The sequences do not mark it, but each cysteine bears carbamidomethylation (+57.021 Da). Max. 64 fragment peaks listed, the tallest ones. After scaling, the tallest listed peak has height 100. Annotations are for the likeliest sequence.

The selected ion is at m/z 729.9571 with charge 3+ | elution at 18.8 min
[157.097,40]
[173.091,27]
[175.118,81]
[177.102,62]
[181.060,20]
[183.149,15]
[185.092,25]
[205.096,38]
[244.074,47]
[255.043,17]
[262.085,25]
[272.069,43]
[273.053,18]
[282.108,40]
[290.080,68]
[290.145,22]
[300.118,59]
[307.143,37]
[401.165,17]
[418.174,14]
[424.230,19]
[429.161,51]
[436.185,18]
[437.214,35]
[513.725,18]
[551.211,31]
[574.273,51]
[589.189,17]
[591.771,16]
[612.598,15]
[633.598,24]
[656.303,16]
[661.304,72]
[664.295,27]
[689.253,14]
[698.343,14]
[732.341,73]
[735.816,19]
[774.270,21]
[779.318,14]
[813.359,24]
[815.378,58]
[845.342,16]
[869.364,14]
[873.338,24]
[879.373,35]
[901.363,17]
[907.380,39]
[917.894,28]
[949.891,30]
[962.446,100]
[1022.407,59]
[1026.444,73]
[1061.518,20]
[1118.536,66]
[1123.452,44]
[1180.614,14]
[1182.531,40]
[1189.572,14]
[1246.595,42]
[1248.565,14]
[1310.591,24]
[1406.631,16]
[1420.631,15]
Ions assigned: nothing assigned
Candidate: no reliable match

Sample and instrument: Organism: Mus musculus. Experimental condition: treatment: anti-MCCA antibody pull-down. The sample was digested using trypsin. These are HCD spectra acquired on Q Exactive.